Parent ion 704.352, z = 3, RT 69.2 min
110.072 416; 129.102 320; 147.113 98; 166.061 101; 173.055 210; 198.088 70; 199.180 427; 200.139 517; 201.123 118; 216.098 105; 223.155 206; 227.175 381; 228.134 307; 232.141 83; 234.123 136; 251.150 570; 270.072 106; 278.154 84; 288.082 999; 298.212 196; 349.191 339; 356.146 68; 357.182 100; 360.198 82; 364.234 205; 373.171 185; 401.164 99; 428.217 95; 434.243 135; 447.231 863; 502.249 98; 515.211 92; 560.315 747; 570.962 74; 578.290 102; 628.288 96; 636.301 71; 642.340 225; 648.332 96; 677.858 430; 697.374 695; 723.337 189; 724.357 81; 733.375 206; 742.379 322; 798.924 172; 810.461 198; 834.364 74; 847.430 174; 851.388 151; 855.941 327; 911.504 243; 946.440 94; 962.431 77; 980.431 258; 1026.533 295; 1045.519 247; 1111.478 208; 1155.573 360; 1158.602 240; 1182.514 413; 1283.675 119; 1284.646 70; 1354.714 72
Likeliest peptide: DGDINLEAKEDTLHISQGR - 99%
Chemical formula: C87H143N27O34; Calculated monoisotopic mass: 2110.0291 Da; Share of listed intensity explained: 70%; Protein match: Beta sliding clamp (dnaN, A0AAI8QI88); Protein's organism: Helicobacter cinaedi; Observed mass: 2110.034 Da; Residues the ladder does not order: D1-G2, G18-R19
Peak identities:
110.072 416 <immonium H>; 129.102 320 <?>; 147.113 98 <?>; 166.061 101 <?>; 173.055 210 <b2>; 198.088 70 <int SQ-H2O>; 199.180 427 <?>; 200.139 517 <int AK>; 201.123 118 <int IS>; 216.098 105 <int SQ>; 223.155 206 <int LH-CO>; 227.175 381 <?>; 228.134 307 <int IN>; 232.141 83 <y2>; 234.123 136 <?>; 251.150 570 <int LH>; 270.072 106 <b3-H2O>; 278.154 84 <?>; 288.082 999 <b3>; 298.212 196 <?>; 349.191 339 <y6²⁺>; 356.146 68 <?>; 357.182 100 <?>; 360.198 82 <y3>; 364.234 205 <int LHI>; 373.171 185 <a4>; 401.164 99 <b4>; 428.217 95 <int NLEA>; 434.243 135 <?>; 447.231 863 <y4>; 502.249 98 <?>; 515.211 92 <b5>; 560.315 747 <y5>; 570.962 74 <?>; 578.290 102 <y10²⁺>; 628.288 96 <b6>; 636.301 71 <?>; 642.340 225 <y11²⁺>; 648.332 96 <?>; 677.858 430 <y12²⁺>; 697.374 695 <y6>; 723.337 189 <?>; 724.357 81 <?>; 733.375 206 <y13-H2O²⁺>; 742.379 322 <y13²⁺>; 798.924 172 <y14²⁺>; 810.461 198 <y7>; 834.364 74 <?>; 847.430 174 <y15-NH3²⁺>; 851.388 151 <?>; 855.941 327 <y15²⁺>; 911.504 243 <y8>; 946.440 94 <?>; 962.431 77 <?>; 980.431 258 <?>; 1026.533 295 <y9>; 1045.519 247 <?>; 1111.478 208 <?>; 1155.573 360 <y10>; 1158.602 240 <?>; 1182.514 413 <?>; 1283.675 119 <y11>; 1284.646 70 <?>; 1354.714 72 <y12>
Looks chimeric with: ILAMEQSSDGVMK, charge 2, m/z 704.84; its peaks: y1 147.113, b2 227.175, y2 278.154, b3 298.212, y4 434.243, y6 636.301, y7 723.337, y8 851.388, y9 980.431, y10 1111.478, y11 1182.514

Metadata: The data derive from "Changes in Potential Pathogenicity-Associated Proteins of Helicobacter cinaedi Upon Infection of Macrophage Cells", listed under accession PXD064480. organism=Helicobacter cinaedi CCUG 18818 = ATCC BAA-847. The enzyme used for digestion was trypsin. Which instrument? Q Exactive HF.